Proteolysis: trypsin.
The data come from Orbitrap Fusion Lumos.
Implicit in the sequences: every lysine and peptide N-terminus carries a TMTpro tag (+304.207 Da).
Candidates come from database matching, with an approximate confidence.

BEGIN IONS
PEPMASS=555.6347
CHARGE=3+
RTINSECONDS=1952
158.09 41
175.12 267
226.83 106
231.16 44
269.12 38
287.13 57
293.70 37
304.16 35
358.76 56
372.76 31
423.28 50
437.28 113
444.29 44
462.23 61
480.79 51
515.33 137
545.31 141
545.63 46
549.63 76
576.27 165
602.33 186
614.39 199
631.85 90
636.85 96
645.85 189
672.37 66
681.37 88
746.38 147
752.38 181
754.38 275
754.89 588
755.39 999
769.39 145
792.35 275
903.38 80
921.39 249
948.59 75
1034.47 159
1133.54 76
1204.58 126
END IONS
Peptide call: RAVIESENSAER
Match confidence: very strong
Formula: C62[13C]7H118N20[15N]2O25; Calculated mass: 1663.8814 Da; Precursor mass error: +0.5 ppm; Backbone bonds with an ion: 11 of 11; Neutral mass: 1663.882 Da; Order taken from the database: none
Fragment matches: y1-NH3 (158.09); y1 (175.12); b1^2 (231.16); y2-NH3 (287.13); y2 (304.16); b4^2 (372.76); b5^2 (437.28); y4 (462.23); b6^2 (480.79); b2-NH3 (515.33); b7^2 (545.31); prec-H2O^3 (549.63); y5 (576.27); b8^2 (602.33); b3-NH3 (614.39); b9-H2O^2 (636.85); b9^2 (645.85); b10^2 (681.37); y7 (792.35); y8-H2O (903.38); y8 (921.39); y9 (1034.47); y10 (1133.54); y11 (1204.58)